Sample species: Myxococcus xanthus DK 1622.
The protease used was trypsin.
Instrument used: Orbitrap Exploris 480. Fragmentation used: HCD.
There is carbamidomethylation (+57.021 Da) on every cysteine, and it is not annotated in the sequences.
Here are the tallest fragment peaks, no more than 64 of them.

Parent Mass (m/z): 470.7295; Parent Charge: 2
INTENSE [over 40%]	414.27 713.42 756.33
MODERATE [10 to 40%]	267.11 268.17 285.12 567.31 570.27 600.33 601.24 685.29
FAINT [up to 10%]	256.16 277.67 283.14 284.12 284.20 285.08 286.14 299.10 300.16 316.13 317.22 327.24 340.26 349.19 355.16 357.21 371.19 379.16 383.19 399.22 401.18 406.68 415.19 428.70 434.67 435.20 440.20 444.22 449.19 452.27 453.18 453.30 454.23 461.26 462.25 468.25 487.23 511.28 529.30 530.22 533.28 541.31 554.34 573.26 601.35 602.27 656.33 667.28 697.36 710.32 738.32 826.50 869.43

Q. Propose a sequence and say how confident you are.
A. ALADVWEH
Probability: 0.99

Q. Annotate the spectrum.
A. b3 (256.16), y2-18 (267.11), y2 (285.12), ADV internal (286.14), LAD internal (300.16), b4 (371.19), LADV internal (399.22), DVW internal (401.18), DVWE internal (530.22), y4 (570.27), y5-18 (667.28), y5 (685.29), y6-18 (738.32), y6 (756.33)

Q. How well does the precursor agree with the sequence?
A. Taking 470.7298 as the calculated m/z, the error equals -0.6 ppm.

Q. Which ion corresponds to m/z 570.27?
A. The ion at m/z 570.27 is y4, corresponding to the last 4 residues (VWEH), charge 1+.

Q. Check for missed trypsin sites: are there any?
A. Count: 0.